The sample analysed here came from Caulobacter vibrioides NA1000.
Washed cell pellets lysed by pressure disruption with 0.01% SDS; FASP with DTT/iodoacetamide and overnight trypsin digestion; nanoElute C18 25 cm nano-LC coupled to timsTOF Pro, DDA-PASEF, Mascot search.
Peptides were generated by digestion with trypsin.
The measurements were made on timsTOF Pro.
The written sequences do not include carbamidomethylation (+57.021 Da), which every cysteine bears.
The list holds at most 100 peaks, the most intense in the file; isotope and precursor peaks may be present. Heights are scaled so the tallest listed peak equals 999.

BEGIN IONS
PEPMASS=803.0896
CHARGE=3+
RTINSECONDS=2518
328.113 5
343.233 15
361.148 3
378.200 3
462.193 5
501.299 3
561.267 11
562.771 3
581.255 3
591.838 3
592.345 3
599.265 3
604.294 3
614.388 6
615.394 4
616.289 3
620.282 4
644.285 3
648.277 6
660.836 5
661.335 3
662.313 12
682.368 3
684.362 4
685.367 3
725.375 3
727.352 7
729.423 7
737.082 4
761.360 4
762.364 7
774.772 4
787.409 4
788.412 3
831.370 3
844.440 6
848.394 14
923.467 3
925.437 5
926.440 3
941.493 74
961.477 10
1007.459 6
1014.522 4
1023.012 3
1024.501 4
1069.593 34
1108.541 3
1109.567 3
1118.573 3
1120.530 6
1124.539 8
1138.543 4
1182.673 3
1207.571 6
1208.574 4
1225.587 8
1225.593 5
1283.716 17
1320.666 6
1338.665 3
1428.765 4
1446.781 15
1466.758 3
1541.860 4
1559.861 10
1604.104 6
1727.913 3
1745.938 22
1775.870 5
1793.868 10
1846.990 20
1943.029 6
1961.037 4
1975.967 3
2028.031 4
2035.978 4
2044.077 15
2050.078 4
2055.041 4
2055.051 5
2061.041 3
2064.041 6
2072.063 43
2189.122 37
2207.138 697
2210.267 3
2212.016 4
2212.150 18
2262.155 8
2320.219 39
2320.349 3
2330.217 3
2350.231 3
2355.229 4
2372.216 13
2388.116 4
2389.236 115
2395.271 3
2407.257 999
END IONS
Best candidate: SLYT(-h2o)NTWLYTIKPDDISAPVK, 0.70; alternatively SLYTNT(-h2o)WLYTIKPDDISAPVK, 0.10; alternatively S(-h2o)LYTNTWLYTIKPDDISAPVK, 0.10
Precursor neutral mass: 2406.247 Da
Identified fragments (first sequence):
- PDD internal, 328.113
- y3, 343.233
- YT(-h2o)N internal, 361.148
- LYT internal, 378.200
- y5, 501.299
- b5, 561.267
- y11^2+, 591.838
- y11^2+ 13C, 592.345
- PDDISA internal, 599.265
- y6, 614.388
- y6 13C, 615.394
- b6, 662.313
- b12-NH3^2+, 725.375
- b7-NH3, 831.370
- y8, 844.440
- b7, 848.394
- y9, 941.493
- b8, 961.477
- b18-NH3^2+, 1024.501
- y10, 1069.593
- b9, 1124.539
- y11, 1182.673
- b10-H2O, 1207.571
- b10-H2O 13C, 1208.574
- b10, 1225.587
- y12, 1283.716
- b11-H2O, 1320.666
- b11, 1338.665
- y13-H2O, 1428.765
- y13, 1446.781
- b12, 1466.758
- y14-H2O, 1541.860
- y14, 1559.861
- y15, 1745.938
- b15-H2O, 1775.870
- b15, 1793.868
- y16, 1846.990
- y17-H2O, 1943.029
- y17, 1961.037
- b17-H2O, 1975.967
- y18, 2044.077
- y19-H2O, 2189.122
- y19, 2207.138
- y20, 2320.219
- prec, 2407.257